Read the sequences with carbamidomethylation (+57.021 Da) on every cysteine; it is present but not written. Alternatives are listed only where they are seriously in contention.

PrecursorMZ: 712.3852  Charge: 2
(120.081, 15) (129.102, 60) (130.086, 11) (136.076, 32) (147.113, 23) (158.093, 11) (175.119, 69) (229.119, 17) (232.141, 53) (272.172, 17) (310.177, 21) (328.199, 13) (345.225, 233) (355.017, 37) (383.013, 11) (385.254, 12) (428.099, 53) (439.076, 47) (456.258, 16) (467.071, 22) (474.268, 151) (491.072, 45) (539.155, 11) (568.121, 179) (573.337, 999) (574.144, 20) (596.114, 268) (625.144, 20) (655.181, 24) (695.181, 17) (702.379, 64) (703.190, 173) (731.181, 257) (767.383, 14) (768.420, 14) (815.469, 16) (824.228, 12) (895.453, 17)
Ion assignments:
- Imm-Y, 136.076
- y1-NH3, 158.093
- y1, 175.119
- EV internal, 229.119
- y2, 232.141
- y3-NH3, 328.199
- y3, 345.225
- y4-H2O, 456.258
- y4, 474.268
- y5, 573.337
- y6, 702.379
- y7, 815.469
Peptide call: GLKYM[+15.9949]LEVEIGR - 0.99
Share of listed intensity explained: 54%
Taxon: Homo sapiens

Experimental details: Source species: Homo sapiens. Cleaved with trypsin. Precursor fragmentation: HCD.